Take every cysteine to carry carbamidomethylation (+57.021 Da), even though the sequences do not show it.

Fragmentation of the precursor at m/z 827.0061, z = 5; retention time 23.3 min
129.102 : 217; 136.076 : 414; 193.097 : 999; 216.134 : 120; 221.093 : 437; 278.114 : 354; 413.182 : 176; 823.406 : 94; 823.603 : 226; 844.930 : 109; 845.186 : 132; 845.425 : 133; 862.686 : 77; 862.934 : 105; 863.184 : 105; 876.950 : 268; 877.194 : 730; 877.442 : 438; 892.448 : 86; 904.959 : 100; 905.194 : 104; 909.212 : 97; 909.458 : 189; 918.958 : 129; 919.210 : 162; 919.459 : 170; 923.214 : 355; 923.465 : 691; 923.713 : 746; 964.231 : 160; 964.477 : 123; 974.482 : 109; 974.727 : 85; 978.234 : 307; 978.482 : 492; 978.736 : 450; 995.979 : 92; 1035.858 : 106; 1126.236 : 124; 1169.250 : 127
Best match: GYGYGQGAGTLSTDKGESLGIKHEEAPGHRPTTNPNASKF at M+1 - 55%
Neutral mass: 4129.994 Da (M+1 peak)
Annotation:
* 1035.86 = y29+++
* 1126.24 = y32+++
* 221.09 = b2
* 278.11 = b3
* 193.10 = a2
* 823.41 = prec-NH3^5
* 136.08 = immonium Y
* 823.60 = prec-NH3^5 M+1

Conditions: The sample was sourced from Homo sapiens. Acquired with HCD fragmentation.